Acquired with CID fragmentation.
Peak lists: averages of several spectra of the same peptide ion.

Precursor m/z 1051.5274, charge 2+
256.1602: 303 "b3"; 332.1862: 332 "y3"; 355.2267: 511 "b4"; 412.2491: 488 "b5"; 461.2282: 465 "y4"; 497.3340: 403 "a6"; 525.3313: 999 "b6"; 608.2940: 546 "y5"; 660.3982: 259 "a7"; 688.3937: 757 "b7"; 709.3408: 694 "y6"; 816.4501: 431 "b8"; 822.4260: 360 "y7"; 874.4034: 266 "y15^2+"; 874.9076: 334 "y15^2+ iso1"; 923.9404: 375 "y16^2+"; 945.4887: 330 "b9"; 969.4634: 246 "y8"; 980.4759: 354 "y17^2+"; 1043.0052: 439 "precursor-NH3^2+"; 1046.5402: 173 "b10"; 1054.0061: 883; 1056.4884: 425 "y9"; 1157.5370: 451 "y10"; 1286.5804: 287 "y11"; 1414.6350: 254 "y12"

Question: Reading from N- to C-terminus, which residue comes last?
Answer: Lysine [K].

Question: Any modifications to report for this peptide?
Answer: Yes, this peptide has oxidation on M12.

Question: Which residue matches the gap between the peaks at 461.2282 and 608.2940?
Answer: The two peaks differ by 147.0658; this matches phenylalanine (F), residue mass 147.0684.

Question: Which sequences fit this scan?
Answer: AALVGLYQETSM[+15.9949]LTFEGQK 0.99

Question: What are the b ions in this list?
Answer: b3, b4, b5, b6, b7, b8, b9 and b10.

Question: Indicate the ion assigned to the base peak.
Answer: m/z 525.3313 = b6; the first 6 residues (AALVGL), charge 1+.